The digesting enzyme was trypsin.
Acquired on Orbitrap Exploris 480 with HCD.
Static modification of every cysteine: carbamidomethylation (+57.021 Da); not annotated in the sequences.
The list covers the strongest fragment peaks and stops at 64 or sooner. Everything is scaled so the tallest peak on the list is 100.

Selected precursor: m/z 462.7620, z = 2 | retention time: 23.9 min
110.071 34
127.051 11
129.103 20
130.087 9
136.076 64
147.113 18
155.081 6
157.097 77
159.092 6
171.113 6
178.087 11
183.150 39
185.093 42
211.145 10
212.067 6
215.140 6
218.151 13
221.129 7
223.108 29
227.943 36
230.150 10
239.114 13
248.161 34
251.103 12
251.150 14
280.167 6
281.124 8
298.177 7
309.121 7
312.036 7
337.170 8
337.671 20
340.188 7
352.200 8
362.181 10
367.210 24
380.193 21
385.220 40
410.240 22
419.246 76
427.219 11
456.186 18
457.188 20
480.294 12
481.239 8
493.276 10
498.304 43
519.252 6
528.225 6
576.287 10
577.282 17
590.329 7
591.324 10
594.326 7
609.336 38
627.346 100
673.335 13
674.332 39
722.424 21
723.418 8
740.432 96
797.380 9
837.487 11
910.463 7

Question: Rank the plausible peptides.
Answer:
1. SPIELHTK - very strong

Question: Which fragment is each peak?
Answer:
- 627.346: y5
- 740.432: y6
- 157.097: a2
- 419.246: y7(2+)
- 498.304: y4
- 185.093: b2
- 385.220: y3
- 183.150: PI-CO internal
- 609.336: y5-H2O
- 248.161: y2
- 110.071: immonium H
- 367.210: y3-H2O
- 410.240: y7-H2O(2+)
- 722.424: y6-H2O
- 380.193: ELH internal
- 129.103: y1-H2O
- 147.113: y1
- 251.150: LH internal
- 239.114: HT internal
- 480.294: y4-H2O
- 837.487: y7
- 427.219: b4
- 493.276: IELH internal
- 211.145: PI internal
- 230.150: y2-H2O
- 362.181: ELH-H2O internal
- 130.087: y1-NH3
- 481.239: ELHT internal
- 352.200: LHT internal
- 298.177: b3
- 590.329: PIELH internal
- 340.188: PIE internal
- 280.167: b3-H2O

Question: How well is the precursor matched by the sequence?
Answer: The mass error is +2.0 ppm, as the calculated m/z is 462.7611.

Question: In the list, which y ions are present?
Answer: y1, y2, y3, y4, y5, y6 and y7.